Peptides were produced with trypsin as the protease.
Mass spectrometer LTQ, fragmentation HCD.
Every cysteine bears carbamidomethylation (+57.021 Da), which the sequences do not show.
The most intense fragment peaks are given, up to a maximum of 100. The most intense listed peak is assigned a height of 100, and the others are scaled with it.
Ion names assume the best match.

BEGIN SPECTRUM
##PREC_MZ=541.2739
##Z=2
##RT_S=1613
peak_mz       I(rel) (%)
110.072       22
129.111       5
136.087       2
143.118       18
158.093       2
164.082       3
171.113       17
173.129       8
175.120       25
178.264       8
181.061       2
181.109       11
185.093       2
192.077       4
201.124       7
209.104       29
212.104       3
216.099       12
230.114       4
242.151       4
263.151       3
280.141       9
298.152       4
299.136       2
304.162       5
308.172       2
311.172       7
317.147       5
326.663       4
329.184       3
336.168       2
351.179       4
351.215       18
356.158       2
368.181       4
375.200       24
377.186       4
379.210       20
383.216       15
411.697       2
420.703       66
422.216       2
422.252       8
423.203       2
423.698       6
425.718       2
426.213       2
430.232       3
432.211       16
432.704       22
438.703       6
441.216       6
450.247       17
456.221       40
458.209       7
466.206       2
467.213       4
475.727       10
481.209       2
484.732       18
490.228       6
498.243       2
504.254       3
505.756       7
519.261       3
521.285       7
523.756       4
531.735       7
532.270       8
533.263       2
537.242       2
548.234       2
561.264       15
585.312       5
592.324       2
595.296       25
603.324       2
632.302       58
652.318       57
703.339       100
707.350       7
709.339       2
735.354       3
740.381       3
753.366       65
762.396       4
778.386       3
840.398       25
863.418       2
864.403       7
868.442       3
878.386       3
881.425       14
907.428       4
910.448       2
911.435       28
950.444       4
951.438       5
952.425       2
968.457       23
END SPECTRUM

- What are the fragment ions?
  m/z 110.072: H immonium
m/z 143.118: a2
m/z 158.093: y1-NH3
m/z 171.113: b2
m/z 175.120: y1
m/z 181.109: int. AH-CO
m/z 209.104: int. AH
m/z 242.151: b3
m/z 280.141: int. AHA
m/z 304.162: y2
m/z 308.172: int. VAH
m/z 351.179: int. AHAA
m/z 351.215: a4
m/z 375.200: y3
m/z 379.210: b4
m/z 411.697: y8-H2O^2
m/z 420.703: y8^2
m/z 422.252: a5
m/z 450.247: b5
m/z 456.221: y9^2
m/z 490.228: y4
m/z 505.756: y10^2
m/z 521.285: b6
m/z 532.270: p-H2O^2
m/z 561.264: y5
m/z 592.324: b7
m/z 632.302: y6
m/z 703.339: y7
m/z 707.350: b8
m/z 778.386: b9
m/z 840.398: y8
m/z 907.428: b10
m/z 911.435: y9

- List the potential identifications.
  AVAHAAADAER
Probability: 0.99
Other contenders: nothing close

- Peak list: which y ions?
  y1, y2, y3, y4, y5, y6, y7, y8, y9 and y10.

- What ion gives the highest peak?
  At m/z 703.339: y7, corresponding to the last 7 residues (AAADAER), charge 1+.